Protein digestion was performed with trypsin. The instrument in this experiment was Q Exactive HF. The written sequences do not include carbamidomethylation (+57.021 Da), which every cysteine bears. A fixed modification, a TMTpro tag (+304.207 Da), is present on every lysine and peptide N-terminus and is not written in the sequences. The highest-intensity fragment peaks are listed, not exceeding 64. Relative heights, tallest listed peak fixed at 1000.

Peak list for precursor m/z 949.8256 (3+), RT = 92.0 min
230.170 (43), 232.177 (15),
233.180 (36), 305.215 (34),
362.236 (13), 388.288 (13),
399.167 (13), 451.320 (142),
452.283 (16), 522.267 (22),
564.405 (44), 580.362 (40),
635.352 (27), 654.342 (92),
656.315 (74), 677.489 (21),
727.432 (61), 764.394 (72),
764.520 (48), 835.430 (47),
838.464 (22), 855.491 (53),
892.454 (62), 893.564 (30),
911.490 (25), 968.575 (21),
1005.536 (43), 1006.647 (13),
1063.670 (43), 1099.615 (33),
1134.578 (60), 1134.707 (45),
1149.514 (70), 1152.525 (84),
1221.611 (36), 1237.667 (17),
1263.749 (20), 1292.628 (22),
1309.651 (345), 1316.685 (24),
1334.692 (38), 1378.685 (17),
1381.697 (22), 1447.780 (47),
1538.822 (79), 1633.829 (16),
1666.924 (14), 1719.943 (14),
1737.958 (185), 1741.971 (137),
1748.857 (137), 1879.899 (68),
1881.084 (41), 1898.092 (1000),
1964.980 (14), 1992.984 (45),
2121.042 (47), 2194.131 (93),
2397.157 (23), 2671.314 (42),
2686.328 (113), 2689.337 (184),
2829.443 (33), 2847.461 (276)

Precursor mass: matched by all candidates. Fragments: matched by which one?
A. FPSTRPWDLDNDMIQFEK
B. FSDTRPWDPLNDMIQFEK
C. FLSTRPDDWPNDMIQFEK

Option: B; peptide: FSDTRPWDPLNDMIQFEK. Compare the matched b and y ions: 14 for A, 18 for B and 14 for C.

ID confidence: 99%
Peak annotations: y1 +K = 451.32 | y2 +E = 580.36 | y3 +F = 727.43 | y4 +Q = 855.49 | y5 +I = 968.58 | y6 +M = 1099.62 | y10 = 1538.82 | y15 = 2194.13 | b1 +F = 452.28 | b3 +SD = 654.34 | b5 +TR = 911.49 | b8 +PWD = 1309.65 | b11 +PLN = 1633.83 | b12 +D = 1748.86 | b13 +M = 1879.90 | b14 +I = 1992.98 | b15 +Q = 2121.04 | b17 +FE = 2397.16 | y4-NH3 = 838.46 | b8-NH3 = 1292.63 | a14 = 1964.98 | p = 2847.46 | PWD internal = 399.17 | cleaved tag = 305.22